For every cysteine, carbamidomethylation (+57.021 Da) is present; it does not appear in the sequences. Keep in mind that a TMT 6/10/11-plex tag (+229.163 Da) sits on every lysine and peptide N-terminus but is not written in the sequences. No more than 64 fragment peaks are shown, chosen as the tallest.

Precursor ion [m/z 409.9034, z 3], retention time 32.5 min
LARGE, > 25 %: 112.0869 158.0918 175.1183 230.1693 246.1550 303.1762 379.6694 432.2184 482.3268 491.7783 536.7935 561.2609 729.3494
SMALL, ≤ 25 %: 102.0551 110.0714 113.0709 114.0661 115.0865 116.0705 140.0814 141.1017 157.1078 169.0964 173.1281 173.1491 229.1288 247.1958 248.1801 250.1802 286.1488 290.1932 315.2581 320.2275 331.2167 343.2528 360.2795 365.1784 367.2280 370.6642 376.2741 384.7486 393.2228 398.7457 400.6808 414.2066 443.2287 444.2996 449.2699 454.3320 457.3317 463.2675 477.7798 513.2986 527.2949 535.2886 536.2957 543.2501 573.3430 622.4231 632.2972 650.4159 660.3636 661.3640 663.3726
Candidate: IRPAEEGAR
Match confidence: almost certain
Close rivals: none
Mods: only the fixed ones | Calculated mass: 1226.6934 Da | Precursor mass error: -4.1 ppm | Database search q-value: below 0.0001 | Protein match: Kinesin-like protein KIF15 (Kif15, Q6P9L6) | Protein positions: 33-41 | Residues whose order the peaks leave open: none
Peak annotations: 175.12 y1, 246.16 y2, 303.18 y3, 432.22 y4, 561.26 y5, 632.30 y6, 729.35 y7, 365.18 y7^2, 443.23 y8^2, 343.25 b1, 250.18 b2^2, 398.75 b5^2, 463.27 b6^2, 491.78 b7^2, 527.29 b8^2, 157.11 y1-18, 158.09 y1-17, 229.13 y2-17, 286.15 y3-17, 414.21 y4-18, 543.25 y5-18, 482.33 b2-17, 290.19 b3-17^2, 650.42 b4-17, 315.26 a1, 141.10 int(PA-28), 169.10 int(PA), 102.06 imm E, 112.09 imm R-17, 230.17 tag ion

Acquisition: Sample species: Mus musculus. Enzymatic digestion was performed using trypsin. Acquisition: HCD on Q Exactive Plus.